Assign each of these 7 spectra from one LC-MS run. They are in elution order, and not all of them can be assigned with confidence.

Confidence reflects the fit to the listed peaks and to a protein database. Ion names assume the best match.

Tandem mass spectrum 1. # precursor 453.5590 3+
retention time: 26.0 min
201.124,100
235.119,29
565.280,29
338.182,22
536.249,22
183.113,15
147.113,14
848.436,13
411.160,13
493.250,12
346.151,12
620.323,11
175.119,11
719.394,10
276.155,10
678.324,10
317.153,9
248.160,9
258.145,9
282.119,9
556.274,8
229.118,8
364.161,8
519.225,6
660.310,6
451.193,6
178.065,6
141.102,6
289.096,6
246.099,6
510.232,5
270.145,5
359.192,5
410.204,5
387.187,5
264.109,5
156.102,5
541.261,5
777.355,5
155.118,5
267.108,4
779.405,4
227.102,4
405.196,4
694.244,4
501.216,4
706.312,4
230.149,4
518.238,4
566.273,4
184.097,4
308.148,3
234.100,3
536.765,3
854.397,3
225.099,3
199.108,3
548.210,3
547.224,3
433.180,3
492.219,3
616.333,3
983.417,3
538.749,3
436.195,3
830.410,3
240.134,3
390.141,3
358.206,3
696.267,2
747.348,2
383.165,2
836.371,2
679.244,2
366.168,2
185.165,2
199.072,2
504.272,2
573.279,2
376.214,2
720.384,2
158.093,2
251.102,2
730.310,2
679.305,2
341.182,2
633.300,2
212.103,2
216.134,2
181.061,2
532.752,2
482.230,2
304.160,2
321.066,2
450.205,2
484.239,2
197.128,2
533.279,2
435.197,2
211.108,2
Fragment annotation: y1 (147.11); a2 (201.12); b2-H2O (211.11); b2 (229.12); a3 (258.15); internal-GSH-H2O (264.11); y2 (276.16); internal-GSH (282.12); y3-H2O (387.19); y3 (405.20); internal-GSHE (411.16); y8-H2O++ (484.24); b5-H2O (492.22); y8++ (493.25); b5 (510.23); b10-H2O++ (532.75); y9++ (536.77); y10-H2O++ (556.27); y10++ (565.28); y5 (620.32); y6 (719.39); y7 (848.44)
Candidate sequences:
1. DLGSHEVSKEEK as its M+1 isotope, 0.99

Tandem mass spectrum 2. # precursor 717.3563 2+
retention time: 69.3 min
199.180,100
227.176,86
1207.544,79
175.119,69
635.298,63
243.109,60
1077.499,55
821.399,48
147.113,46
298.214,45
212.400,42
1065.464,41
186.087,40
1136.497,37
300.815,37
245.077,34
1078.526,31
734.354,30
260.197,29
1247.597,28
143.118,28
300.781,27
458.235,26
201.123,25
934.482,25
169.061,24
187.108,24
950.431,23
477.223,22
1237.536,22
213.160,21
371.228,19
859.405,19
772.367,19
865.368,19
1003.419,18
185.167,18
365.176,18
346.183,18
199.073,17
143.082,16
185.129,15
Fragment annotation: internal-AA (143.08); y1 (175.12); internal-LA (185.13); internal-SV (187.11); a2 (199.18); b2 (227.18); internal-DE (245.08); b3 (298.21); y3 (346.18); y4 (477.22); y6 (635.30); y7 (734.35); y8 (821.40); y9 (950.43); y10 (1065.46); y11 (1136.50); y12 (1207.54)
Candidate sequences:
1. ILAADESVGTMGNR, 0.99

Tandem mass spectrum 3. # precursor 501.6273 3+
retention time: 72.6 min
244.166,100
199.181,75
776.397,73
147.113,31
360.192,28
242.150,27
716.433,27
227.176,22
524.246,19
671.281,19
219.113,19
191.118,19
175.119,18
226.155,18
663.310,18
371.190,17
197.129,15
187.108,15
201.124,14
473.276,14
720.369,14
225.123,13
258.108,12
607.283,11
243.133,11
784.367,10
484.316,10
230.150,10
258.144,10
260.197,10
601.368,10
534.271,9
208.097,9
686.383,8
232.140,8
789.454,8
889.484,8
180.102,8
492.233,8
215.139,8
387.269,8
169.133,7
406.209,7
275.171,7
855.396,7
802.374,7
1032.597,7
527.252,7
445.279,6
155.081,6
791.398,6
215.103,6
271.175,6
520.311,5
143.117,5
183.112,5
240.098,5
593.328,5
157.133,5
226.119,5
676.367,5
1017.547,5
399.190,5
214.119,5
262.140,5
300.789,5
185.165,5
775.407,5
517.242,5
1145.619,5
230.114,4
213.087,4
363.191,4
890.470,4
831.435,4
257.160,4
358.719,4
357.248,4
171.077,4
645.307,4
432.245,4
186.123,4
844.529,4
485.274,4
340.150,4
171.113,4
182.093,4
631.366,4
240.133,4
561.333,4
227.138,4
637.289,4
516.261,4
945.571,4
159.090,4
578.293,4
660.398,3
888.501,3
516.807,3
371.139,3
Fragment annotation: y1 (147.11); b2-NH3 (225.12); y2-H2O (226.16); y2-NH3 (227.14); b2 (242.15); y2 (244.17); y3 (357.25); y6++ (358.72); internal-PVY (360.19); b3 (371.19); internal-PVYI (473.28); y9++ (516.81); y4 (520.31); y12-NH3++ (686.38); y6 (716.43); y7 (844.53); y8 (945.57); y9 (1032.60); b10 (1145.62)
Candidate sequences:
1. LQEVSTKPVYIPK as its M+1 isotope, 0.99

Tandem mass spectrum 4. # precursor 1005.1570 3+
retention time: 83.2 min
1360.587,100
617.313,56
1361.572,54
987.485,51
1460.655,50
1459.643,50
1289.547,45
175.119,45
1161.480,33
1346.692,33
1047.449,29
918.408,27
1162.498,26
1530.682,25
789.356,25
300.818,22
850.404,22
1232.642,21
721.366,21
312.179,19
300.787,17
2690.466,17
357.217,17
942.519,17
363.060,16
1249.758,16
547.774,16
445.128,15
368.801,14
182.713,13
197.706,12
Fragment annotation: y1 (175.12); y2 (312.18); y5 (617.31); b7 (721.37); y7 (789.36); b8 (850.40); y8 (918.41); y9 (1047.45); y10 (1161.48); b12 (1232.64); y11 (1289.55); b13 (1346.69); y12 (1360.59); y13 (1459.64); y13 13C (1460.66); y14 (1530.68)
Candidate sequences:
1. LN[+0.9840]GVQAHELGLVNHAVAQNEEGDAAYHR, 0.90

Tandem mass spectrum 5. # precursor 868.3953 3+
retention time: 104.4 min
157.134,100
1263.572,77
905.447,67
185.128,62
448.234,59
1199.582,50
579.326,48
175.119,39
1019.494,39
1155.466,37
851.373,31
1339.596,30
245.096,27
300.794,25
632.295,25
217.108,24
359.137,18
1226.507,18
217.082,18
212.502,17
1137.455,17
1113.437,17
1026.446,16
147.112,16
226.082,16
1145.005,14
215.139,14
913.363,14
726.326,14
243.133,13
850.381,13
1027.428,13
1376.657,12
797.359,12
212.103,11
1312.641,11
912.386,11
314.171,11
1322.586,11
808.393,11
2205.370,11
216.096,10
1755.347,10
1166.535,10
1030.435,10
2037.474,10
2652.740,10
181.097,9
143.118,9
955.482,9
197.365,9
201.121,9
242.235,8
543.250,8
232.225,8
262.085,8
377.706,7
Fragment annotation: a2 (157.13); y1 (175.12); b2 (185.13); internal-SL (201.12); internal-NP (212.10); internal-LE-CO (215.14); internal-LE (243.13); internal-PM[+15.9949] (245.10); internal-M[+15.9949]N (262.09); b3 (314.17); internal-PM[+15.9949]N (359.14); b5 (543.25); y5 (579.33); y11++ (632.30); y7 (808.39); y8 (905.45); y9 (1019.49); b10 (1113.44); y20++ (1145.01); y10 (1166.54); y11-CH4SO (1199.58); b11 (1226.51); y11 (1263.57); b12-NH3 (1322.59); b12 (1339.60); y12 (1376.66)
Candidate sequences:
1. ALENDADC[+57.0215]SHLLPM[+15.9949]NPNDGSLFR as its M+1 isotope, 0.98

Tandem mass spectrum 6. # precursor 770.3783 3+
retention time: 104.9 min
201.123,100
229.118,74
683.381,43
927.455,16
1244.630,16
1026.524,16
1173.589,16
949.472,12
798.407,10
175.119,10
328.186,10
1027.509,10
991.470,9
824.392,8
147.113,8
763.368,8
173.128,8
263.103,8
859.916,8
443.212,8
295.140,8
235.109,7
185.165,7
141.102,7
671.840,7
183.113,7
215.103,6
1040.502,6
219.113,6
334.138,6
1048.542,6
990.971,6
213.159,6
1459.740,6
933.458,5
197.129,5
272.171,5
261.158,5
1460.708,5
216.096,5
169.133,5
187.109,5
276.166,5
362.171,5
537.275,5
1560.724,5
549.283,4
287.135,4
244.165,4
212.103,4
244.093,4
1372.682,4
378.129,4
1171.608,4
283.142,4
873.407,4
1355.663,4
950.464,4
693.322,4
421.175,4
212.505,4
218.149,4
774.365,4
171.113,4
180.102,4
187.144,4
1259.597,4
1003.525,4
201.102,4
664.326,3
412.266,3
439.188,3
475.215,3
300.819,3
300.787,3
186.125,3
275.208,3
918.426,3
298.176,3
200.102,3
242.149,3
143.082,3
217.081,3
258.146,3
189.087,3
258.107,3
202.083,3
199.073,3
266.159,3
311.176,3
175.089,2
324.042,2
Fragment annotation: y1 (147.11); internal-LV-CO (185.17); internal-VD-CO (187.11); internal-ST (189.09); internal-QA (200.10); a2 (201.12); internal-LV (213.16); internal-VD (215.10); internal-SQ (216.10); internal-FA (219.11); b2 (229.12); internal-DF-CO (235.11); internal-DF (263.10); internal-HK (266.16); y2 (275.21); internal-SQA (287.14); b3 (328.19); internal-DFA (334.14); internal-VDF (362.17); y3 (412.27); internal-DFAS (421.18); b4 (443.21); internal-PSSHK (537.28); y6 (683.38); y7 (798.41); y15++ (824.39); y16++ (859.92); b9-H2O (918.43); y8 (927.46); y17++ (933.46); y18++ (990.97); y18++ 13C (991.47); y9 (1026.52); y19++ (1040.50); y10 (1173.59); y11 (1244.63); y12-NH3 (1355.66); y12 (1372.68); y13 (1459.74)
Candidate sequences:
1. DLVDFASTSQAFVEDPSSHKK as its M+1 isotope, 0.99

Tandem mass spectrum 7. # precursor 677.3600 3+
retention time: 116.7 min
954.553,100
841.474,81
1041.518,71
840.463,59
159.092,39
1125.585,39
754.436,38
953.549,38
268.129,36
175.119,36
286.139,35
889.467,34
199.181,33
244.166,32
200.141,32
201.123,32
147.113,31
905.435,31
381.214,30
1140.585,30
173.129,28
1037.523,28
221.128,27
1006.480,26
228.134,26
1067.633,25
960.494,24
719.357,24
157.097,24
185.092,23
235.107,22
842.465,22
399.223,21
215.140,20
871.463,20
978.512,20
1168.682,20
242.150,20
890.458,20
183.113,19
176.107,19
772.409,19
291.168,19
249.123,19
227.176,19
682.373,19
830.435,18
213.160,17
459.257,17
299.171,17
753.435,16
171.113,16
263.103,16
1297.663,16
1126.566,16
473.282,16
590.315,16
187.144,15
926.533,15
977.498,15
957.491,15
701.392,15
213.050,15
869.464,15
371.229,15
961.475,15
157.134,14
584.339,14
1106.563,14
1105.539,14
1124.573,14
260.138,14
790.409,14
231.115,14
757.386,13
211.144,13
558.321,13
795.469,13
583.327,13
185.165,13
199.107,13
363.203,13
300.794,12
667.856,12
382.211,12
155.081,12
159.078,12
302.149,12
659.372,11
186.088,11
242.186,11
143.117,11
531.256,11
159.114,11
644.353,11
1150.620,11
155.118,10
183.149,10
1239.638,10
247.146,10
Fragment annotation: y1 (147.11); imm. W (159.09); b2 (242.19); y3 (291.17); y6 (590.32); y7 (719.36); b7 (795.47); y8 (905.44); y9 (1006.48); y10 (1105.54)
Candidate sequences:
1. KLPTNQLQ[+0.9840]VTWEDLASGK as its M+1 isotope, 0.45
2. KLPTNQLQVTWEDLASGK as its M+2 isotope, 0.05
3. something unlisted, 0.50
Deamidation and a 13C precursor both add about 1 Da.

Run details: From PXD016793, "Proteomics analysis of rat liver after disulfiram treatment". The biological material was derived from Rattus norvegicus. Sample conditions: strain: Sprague-Dawley; material: liver; treatment: none (standard diet alone); dose: 0 mg/kg body weight; medium: standard diet; time: 12 weeks. The digesting enzyme was trypsin. The instrument was Q Exactive, and the fragmentation method was HCD.